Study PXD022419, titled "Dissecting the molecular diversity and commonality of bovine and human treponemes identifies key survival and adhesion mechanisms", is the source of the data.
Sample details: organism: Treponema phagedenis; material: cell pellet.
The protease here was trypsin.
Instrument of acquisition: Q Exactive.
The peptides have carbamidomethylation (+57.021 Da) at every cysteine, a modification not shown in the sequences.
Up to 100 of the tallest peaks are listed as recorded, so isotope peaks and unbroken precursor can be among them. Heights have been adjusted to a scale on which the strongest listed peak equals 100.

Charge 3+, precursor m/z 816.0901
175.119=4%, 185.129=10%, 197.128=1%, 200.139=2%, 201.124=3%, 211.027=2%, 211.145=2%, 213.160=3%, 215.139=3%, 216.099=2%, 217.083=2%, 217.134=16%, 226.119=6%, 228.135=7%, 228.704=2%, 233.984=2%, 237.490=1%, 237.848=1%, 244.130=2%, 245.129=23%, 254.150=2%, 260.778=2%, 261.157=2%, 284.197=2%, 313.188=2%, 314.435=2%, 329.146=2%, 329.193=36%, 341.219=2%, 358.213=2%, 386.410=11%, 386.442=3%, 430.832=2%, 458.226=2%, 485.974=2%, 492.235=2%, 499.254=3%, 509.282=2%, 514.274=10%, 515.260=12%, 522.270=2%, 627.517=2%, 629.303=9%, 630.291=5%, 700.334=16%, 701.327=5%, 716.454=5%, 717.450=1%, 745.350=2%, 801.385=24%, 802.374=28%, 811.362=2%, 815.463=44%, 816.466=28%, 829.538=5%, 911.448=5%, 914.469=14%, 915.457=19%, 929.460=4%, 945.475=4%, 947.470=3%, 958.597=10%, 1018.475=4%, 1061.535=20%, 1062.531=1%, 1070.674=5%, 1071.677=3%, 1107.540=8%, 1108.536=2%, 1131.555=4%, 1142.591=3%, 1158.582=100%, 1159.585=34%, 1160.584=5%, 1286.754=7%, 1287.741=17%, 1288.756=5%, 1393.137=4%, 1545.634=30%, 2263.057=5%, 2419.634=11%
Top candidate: IALSSSASTEIN[+0.9840]LPFITADANGPR
Assignment confidence: 40%
Alternative assignments: none
Measured neutral mass: 2445.248 Da
Peaks accounted for: 1158.58 y11, 329.19 y3, 1159.59 y11 isotope, 801.39 y8, 245.13 PF internal, 1061.54 y10, 217.13 PF-28 internal, 700.33 y7, 914.47 y9, 185.13 b2, 514.27 y5, 629.30 y6, 1160.58 y11 2nd isotope, 929.46 b10-18, 175.12 y1, 1131.56 y22(2+), 201.12 LS internal, 947.47 b10, 215.14 IT internal, 211.15 LP internal, 358.21 LPF internal, 522.27 y10-18(2+), 197.13 IT-18 internal, 1062.53 y10 isotope